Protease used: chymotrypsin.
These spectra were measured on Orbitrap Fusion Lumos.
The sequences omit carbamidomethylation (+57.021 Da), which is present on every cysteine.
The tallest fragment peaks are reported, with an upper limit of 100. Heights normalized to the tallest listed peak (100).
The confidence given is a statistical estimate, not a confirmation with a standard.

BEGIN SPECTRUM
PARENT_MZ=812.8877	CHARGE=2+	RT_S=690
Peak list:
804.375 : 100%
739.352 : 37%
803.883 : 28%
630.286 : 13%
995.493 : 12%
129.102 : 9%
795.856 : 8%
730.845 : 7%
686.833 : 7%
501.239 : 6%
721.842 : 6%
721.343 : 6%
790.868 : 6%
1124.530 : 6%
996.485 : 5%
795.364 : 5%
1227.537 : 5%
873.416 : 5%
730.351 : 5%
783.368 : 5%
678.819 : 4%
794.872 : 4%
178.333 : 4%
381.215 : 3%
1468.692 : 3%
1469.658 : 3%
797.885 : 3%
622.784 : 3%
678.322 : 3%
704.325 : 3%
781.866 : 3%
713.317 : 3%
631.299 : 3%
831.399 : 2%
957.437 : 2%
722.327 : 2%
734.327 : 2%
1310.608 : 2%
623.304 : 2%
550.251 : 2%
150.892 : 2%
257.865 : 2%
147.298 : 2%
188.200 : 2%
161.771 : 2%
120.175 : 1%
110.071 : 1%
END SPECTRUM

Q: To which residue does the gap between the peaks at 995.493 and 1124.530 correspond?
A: The two peaks differ by 129.037; this matches glutamate (E), residue mass 129.043.

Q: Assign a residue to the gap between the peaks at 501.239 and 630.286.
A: The gap comes to 129.047. The residue that fits is glutamate (E), residue mass 129.043.

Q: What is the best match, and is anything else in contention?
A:
  RGTGEESREGGQKSF	0.99

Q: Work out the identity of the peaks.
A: 381.215 (y3 +KSF) | 623.304 (y6 +GGQ) | 995.493 (y9 +SRE) | 1124.530 (y10 +E) | 1310.608 (y12 +GE) | 1468.692 (y14 +GT) | 501.239 (b5) | 630.286 (b6 +E) | 873.416 (b8 +SR) | 622.784 (b12 2+) | 686.833 (b13 2+ +K) | 730.351 (b14 2+ +S) | 550.251 (b11-NH3 2+) | 1227.537 (b12-NH3) | 678.322 (b13-NH3 2+) | 721.343 (b14-H2O 2+) | 721.842 (b14-NH3 2+) | 803.883 (p-H2O 2+) | 804.375 (p-NH3 2+) | 678.819 (b13-NH3 2+ isotope)

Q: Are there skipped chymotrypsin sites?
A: No missed sites.

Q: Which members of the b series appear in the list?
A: b5, b6, b8, b12, b13 and b14.

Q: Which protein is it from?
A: A-kinase anchor protein 4 (AKAP4, Q5JQC9), residues 287 to 301.